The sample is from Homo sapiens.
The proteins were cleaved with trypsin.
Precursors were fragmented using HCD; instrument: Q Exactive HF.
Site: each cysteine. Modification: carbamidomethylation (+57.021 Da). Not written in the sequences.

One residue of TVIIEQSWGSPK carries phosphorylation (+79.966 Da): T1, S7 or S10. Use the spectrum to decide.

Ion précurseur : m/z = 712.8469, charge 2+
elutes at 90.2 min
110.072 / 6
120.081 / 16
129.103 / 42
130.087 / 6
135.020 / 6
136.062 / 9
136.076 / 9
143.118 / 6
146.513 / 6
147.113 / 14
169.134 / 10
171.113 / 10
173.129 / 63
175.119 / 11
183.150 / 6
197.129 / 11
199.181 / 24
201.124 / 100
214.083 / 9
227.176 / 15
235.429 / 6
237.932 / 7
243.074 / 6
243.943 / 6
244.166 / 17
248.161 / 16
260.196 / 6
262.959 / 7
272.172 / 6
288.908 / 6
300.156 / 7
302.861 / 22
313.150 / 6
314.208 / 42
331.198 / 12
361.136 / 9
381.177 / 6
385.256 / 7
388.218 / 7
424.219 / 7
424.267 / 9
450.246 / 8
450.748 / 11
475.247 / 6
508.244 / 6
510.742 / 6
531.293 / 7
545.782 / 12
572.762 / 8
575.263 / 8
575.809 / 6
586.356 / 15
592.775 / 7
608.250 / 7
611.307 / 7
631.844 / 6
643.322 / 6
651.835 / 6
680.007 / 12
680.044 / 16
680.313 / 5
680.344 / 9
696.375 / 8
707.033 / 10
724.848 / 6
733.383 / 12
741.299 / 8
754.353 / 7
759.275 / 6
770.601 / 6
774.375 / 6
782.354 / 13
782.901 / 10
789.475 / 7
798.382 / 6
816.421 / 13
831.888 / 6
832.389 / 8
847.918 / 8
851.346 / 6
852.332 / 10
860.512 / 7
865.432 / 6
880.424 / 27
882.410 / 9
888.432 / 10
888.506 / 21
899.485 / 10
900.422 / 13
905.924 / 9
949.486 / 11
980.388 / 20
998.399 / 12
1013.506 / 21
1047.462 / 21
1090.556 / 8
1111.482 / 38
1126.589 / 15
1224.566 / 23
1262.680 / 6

Ion evidence (y3 at 331.198 and y4 at 388.218) fits S7, not S10. Evidence: b2 at 201.124, b3 at 314.208 and y9 at 1111.482. Fits S7. Does not fit T1. Site = S7; peptide = TVIIEQS[Phospho]WGSPK.

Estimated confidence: 98%
Peak assignments: 201.12 b2 | 173.13 a2 | 314.21 b3 | 129.10 y1-H2O | 1111.48 y9 | 1224.57 y10 | 1013.51 y9-H3PO4 | 980.39 y8-H2O | 244.17 y2 | 1126.59 y10-H3PO4 | 147.11 y1 | 900.42 y8-H3PO4 | 331.20 y3 | 998.40 y8 | 852.33 y7-NH3 | 741.30 y6 | 388.22 y4 | 130.09 y1-NH3 | 643.32 y6-H3PO4 | 851.35 y7-H2O